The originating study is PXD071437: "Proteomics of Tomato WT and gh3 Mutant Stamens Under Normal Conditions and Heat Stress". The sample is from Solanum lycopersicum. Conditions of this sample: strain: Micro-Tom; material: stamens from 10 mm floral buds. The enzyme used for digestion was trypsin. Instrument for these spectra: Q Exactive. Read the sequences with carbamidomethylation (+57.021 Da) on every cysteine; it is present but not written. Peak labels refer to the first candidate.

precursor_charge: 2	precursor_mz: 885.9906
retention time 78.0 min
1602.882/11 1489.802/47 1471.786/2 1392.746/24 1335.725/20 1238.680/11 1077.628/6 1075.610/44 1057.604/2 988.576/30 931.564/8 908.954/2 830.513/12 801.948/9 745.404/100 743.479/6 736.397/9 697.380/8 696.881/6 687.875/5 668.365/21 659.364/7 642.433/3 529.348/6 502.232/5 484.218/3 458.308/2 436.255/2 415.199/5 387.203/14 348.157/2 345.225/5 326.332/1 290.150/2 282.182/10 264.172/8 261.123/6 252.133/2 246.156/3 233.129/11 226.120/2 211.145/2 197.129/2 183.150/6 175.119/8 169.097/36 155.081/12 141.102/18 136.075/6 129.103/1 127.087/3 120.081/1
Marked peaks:
175.119  y(1) +R
246.156  y(2) +A
345.225  y(3) +V
458.308  y(4) +L
529.348  y(5) +A
642.433  y(6) +L
743.479  y(7) +T
830.513  y(8) +S
931.564  y(9) +T
988.576  y(10) +G
1075.610  y(11) +S
1238.680  y(12) +Y
1335.725  y(13) +P
668.365  y(13)^2+
1392.746  y(14) +G
696.881  y(14)^2+
1489.802  y(15) +P
745.404  y(15)^2+
1602.882  y(16) +L
801.948  y(16)^2+
169.097  b(2) +AP
282.182  b(3) +L
436.255  b(5) +PG
1057.604  y(11)-H2O
659.364  y(13)-H2O^2+
687.875  y(14)-H2O^2+
1471.786  y(15)-H2O
736.397  y(15)-H2O^2+
264.172  b(3)-H2O
141.102  a(2)
127.087  int(PG-CO)
155.081  int(PG)
183.150  int(PL-CO)
211.145  int(PL)
233.129  int(PY-CO)
252.133  int(PGP)
261.123  int(PY)
348.157  int(PYS)
415.199  int(PGPY)
502.232  int(PGPYS)
136.075  Imm-Y
697.380  y(14)^2+ iso1
Ranking:
1) APLPGPYSGTSTLALVAR | 0.99
Mods: none
Molecular formula: C80H131N21O24
Calculated monoisotopic mass: 1769.9676 Da
Precursor error: -0.5 ppm
Share of listed intensity explained: 94%
Bonds covered: 16 of 17
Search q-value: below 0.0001
Taxon: Solanum lycopersicum
Observed mass: 1769.967 Da
Order taken from the database: A1-P2